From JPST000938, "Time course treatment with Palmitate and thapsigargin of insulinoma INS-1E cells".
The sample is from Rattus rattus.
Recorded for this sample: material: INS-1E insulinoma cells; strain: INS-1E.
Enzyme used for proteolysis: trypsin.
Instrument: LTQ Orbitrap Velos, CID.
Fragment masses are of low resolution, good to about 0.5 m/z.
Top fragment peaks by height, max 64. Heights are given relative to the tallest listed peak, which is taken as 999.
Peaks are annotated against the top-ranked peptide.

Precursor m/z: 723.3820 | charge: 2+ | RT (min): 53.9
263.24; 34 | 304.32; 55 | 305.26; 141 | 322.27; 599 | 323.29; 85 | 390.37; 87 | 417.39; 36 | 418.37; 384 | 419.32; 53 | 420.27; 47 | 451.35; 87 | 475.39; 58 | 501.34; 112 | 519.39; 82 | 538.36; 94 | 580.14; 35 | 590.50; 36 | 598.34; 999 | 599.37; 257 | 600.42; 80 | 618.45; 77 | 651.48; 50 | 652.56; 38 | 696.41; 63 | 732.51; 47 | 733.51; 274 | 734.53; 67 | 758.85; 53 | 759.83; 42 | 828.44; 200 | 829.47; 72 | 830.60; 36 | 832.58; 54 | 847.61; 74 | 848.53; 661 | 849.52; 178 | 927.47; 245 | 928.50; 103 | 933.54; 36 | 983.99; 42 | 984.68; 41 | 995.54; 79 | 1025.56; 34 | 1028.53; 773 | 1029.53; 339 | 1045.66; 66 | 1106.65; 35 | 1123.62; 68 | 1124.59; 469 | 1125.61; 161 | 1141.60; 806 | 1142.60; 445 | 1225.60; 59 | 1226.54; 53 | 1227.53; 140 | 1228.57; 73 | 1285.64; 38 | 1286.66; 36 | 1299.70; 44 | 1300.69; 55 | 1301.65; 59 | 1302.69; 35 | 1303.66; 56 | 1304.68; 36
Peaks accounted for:
598.34	y4
1028.53	y8
848.53	b5
322.27	y2
1124.59	b7
418.37	b1
1029.53	y8 13C
733.51	b4
599.37	y4 13C
927.47	y7
828.44	y6
849.52	b5 13C
1125.61	b7 13C
305.26	y2-NH3
501.34	b2-H2O
928.50	y7 13C
390.37	a1
451.35	y3
519.39	b2
995.54	b6
618.45	b3
829.47	y6 13C
734.53	b4 13C
696.41	y5-NH3
304.32	y2-H2O
419.32	b1 13C
590.50	a3
1106.65	b7-H2O
Best match: (+304.21)-LTVDDFEFR
Probability: 99%
Chemical formula: C59[13C]7H100N15[15N]O20
Precursor mass error: -0.7 ppm
Matched intensity: 68%
Backbone bonds with an ion: 7 of 8
Neutral mass: 1444.749 Da